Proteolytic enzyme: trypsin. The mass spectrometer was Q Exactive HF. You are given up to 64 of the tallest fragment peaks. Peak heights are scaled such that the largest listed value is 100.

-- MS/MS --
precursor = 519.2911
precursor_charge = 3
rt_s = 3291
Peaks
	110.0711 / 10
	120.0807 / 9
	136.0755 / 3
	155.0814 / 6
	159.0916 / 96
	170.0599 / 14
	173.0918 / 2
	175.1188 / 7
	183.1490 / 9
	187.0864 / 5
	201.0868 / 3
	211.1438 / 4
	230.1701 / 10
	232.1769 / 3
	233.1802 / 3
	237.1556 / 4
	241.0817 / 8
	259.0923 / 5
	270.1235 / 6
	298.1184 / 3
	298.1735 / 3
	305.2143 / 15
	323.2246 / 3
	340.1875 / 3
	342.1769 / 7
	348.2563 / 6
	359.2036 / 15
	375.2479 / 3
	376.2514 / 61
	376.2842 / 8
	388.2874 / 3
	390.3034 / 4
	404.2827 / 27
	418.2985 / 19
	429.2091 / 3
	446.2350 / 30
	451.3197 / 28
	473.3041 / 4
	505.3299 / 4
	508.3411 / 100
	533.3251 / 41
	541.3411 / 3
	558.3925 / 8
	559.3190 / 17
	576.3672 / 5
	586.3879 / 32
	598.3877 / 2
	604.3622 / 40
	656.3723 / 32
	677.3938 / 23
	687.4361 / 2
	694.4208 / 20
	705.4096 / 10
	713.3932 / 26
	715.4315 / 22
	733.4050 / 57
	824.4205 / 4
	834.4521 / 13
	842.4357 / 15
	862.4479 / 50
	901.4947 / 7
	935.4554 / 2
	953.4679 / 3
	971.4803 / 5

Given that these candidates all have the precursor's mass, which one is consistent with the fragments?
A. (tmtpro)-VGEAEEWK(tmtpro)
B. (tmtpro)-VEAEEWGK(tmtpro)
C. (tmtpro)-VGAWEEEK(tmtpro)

Pick B, (tmtpro)-VEAEEWGK(tmtpro). b and y ions matched to peaks: 2 for A, 8 for B and 2 for C.

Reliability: 99%
Annotated peaks: 159.0916 [immonium W]; 173.0918 [int EA-CO]; 201.0868 [int EA]; 241.0817 [int EE-H2O]; 259.0923 [int EE]; 305.2143 [tag ion]; 376.2842 [a1]; 404.2827 [b1]; 451.3197 [y1]; 505.3299 [a2]; 508.3411 [y2]; 533.3251 [b2]; 576.3672 [a3]; 604.3622 [b3]; 677.3938 [y3-NH3]; 694.4208 [y3]; 705.4096 [a4]; 733.4050 [b4]; 834.4521 [a5]; 862.4479 [b5]